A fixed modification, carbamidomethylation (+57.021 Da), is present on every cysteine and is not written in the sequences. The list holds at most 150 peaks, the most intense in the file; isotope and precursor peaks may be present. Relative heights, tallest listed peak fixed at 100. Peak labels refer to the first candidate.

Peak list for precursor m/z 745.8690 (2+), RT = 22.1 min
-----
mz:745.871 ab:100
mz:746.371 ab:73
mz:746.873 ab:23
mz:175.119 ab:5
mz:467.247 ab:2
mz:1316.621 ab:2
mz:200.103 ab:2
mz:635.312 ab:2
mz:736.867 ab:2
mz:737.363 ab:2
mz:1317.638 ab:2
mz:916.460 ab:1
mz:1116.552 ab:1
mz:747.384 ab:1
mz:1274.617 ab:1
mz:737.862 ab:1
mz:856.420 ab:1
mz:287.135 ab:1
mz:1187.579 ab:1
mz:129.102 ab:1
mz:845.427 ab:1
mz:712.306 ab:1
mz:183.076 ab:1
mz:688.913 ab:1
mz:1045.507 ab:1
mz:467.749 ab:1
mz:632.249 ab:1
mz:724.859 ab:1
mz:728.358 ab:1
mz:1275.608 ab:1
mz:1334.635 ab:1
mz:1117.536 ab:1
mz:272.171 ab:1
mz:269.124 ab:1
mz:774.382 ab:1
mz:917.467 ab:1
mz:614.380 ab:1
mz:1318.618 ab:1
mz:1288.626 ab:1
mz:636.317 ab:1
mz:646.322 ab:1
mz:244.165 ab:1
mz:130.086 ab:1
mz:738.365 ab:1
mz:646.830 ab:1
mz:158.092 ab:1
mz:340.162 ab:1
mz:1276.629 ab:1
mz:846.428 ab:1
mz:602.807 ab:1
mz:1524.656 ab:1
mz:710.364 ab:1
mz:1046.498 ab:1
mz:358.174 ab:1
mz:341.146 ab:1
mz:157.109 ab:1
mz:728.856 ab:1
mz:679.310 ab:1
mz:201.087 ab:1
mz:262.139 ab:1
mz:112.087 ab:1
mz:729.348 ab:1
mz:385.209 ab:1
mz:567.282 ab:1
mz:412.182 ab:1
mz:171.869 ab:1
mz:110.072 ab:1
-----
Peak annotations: precursor 2+ = 745.871 | precursor 2+ iso1 = 746.371 | precursor 2+ iso2 = 746.873 | y1 = 175.119 | y8 2+ = 467.247 | b13 = 1316.621 | b2 = 200.103 | y5 = 635.312 | precursor-H2O 2+ = 736.867 | precursor-H2O 2+ iso1 = 737.363 | y8-NH3 = 916.460 | b11 = 1116.552 | y12-NH3 = 1274.617 | precursor-H2O 2+ iso2 = 737.862 | b9 = 856.420 | b3 = 287.135 | b12 = 1187.579 | y7-NH3 = 845.427 | b2-NH3 = 183.076 | y9-NH3 = 1045.507 | y8 2+ iso1 = 467.749 | b3-H2O = 269.124 | y6-NH3 = 774.382 | y8-NH3 iso1 = 917.467 | a13 = 1288.626 | y5 iso1 = 636.317 | y12 2+ = 646.322 | precursor-H2O 2+ iso3 = 738.365 | y1-NH3 = 158.092 | b4-H2O = 340.162 | y7-NH3 iso1 = 846.428 | y11 2+ = 602.807 | b4 = 358.174 | b4-NH3 = 341.146 | y1-H2O = 157.109 | int. AE = 201.087 | imm R-NH3 = 112.087 | y10 2+ = 567.282 | b5-NH3 = 412.182
Best hit: AQSAAEAARPYAER 0.99
Chemical formula: C62H99N21O22; Calculated monoisotopic mass: 1489.7274 Da; Share of listed intensity explained: 95%; Cleavages seen: 8 of 13; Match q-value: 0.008

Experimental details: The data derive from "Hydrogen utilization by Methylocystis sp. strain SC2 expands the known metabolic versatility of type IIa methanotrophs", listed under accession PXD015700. Taxon: Methylocystis hydrogenophila. Protease for the digest: trypsin. Analysis was carried out on Q Exactive.